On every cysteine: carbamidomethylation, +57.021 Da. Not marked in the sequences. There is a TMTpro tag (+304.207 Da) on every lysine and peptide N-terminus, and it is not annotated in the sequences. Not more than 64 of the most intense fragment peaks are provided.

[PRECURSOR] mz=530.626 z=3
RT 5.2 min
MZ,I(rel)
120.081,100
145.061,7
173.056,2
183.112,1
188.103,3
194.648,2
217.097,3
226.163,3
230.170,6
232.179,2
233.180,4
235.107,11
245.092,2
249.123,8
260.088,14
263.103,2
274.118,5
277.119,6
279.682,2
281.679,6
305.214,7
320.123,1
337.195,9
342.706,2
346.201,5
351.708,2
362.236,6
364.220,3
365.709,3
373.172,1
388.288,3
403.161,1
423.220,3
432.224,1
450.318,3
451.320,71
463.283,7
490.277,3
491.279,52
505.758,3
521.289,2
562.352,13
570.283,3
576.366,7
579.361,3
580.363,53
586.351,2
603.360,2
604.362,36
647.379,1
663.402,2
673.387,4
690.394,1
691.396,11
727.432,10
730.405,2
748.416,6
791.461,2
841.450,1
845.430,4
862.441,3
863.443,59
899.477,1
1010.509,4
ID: GELSGDFEK - 0.99
Formula: C58[13C]14H114N12[15N]4O23; Intensity explained: 86%; Species: Homo sapiens; Neutral mass: 1588.856 Da
Marked peaks:
120.081  immonium F
145.061  internal SG
173.056  internal GD
226.163  y1(2+)
235.107  internal DF-CO
249.123  internal FE-CO
260.088  internal SGD
263.103  internal DF
277.119  internal FE
281.679  y2-H2O(2+)
305.214  intact tag
320.123  internal GDF
362.236  b1
364.220  y3(2+)
373.172  internal LSGD
451.320  y1
463.283  a2
491.279  b2
562.352  y2-H2O
576.366  a3
580.363  y2
586.351  b3-H2O
604.362  b3
663.402  a4
673.387  b4-H2O
691.396  b4
727.432  y3
730.405  b5-H2O
748.416  b5
845.430  b6-H2O
863.443  b6
899.477  y5
1010.509  b7

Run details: The sample was obtained from Homo sapiens. Post-mortem spinal cord tissue from C9orf72 ALS patients treated with the antisense oligonucleotide BIIB078, untreated C9orf72 ALS cases and controls was profiled by global proteomics to assess target engagement and proteome changes. Samples were TMT-multiplexed in two batches, each fractionated offline by high-pH reversed-phase chromatography. Sample conditions: run type: fraction series; material: spinal cord tissue; extract: high-pH reversed-phase peptide fraction; fraction: 60. The proteins were cleaved with trypsin. How were the spectra acquired? On Orbitrap Astral, using HCD.